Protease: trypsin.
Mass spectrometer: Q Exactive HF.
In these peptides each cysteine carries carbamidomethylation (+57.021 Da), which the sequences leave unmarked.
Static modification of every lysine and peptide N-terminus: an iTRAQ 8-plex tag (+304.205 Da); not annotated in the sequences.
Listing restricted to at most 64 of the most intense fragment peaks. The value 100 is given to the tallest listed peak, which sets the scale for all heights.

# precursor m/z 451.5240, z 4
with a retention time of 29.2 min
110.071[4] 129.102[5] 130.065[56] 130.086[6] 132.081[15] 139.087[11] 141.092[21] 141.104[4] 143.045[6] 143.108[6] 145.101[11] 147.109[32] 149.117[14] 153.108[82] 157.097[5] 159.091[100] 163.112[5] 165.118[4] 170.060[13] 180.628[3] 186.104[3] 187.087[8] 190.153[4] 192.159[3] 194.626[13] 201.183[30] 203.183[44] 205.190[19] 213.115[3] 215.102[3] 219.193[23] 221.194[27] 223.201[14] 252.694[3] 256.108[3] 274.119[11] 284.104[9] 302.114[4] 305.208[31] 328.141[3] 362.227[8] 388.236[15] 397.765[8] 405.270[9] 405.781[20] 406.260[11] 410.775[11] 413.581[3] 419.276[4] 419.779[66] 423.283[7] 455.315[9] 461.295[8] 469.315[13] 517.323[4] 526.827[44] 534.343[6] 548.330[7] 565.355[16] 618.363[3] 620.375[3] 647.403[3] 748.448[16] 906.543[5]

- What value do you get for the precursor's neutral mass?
  Computed: 1802.067 Da. Method: (m/z − 1.00728) × 4.

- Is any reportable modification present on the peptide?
  No, none to report.

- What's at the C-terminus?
  Residue: lysine (K).

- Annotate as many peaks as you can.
  159.091 W immonium, 305.208 cleaved tag, 406.260 b1, 410.775 b2-H2O 2+, 419.779 b2 2+, 469.315 b3 2+, 526.827 b4 2+, 548.330 y2-NH3, 565.355 y2

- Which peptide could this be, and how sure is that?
  #1 TKVDWNK [95%]

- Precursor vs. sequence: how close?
  Error -8.3 ppm vs. calculated m/z 451.5277.

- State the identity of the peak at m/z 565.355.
  You are looking at y2 at m/z 565.355, which corresponds to the last 2 residues (NK), charge 1+.

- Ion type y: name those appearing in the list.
  y2.